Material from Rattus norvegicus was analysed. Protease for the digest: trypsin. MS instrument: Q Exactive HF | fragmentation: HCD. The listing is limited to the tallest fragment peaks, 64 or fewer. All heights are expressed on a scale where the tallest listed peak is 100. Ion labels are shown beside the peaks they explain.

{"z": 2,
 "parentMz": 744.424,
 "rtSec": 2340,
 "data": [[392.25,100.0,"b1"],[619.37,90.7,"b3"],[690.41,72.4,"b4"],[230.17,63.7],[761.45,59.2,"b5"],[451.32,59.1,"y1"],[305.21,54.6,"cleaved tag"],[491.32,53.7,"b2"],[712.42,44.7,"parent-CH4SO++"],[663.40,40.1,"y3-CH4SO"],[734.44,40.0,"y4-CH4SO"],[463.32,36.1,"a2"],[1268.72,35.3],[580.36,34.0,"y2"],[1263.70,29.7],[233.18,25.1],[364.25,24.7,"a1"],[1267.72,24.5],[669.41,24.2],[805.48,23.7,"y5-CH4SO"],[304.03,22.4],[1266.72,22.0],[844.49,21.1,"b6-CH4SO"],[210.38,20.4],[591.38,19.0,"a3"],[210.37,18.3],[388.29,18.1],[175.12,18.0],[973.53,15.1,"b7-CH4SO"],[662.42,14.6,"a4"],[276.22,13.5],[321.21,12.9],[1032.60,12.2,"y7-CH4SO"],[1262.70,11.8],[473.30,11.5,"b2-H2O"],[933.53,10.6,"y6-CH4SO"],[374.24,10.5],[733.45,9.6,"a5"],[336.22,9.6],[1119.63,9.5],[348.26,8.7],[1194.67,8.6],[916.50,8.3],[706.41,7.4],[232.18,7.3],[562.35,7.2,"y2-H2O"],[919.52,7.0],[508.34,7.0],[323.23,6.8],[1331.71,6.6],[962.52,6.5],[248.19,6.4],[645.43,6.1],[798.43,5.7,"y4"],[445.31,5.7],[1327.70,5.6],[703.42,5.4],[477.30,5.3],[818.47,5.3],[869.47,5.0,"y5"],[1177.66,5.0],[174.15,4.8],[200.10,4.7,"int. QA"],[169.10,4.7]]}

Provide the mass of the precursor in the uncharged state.
Evaluating 2 × (m/z − 1.00728) gives 1486.833 Da.

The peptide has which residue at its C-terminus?
K, that is, lysine.

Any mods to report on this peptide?
Yes. Modification entry: a TMTpro tag on the N-terminus, oxidation on M6 and a TMTpro tag on K8.

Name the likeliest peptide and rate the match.
#1 (tmtpro)-SVQAAM(ox)EK(tmtpro) [99%]

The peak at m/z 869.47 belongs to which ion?
The signal at m/z 869.47 corresponds to y5, namely the last 5 residues (AAMEK), charge 1+.

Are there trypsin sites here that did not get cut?
No missed cleavages.

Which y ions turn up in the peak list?
y1, y2, y4 and y5.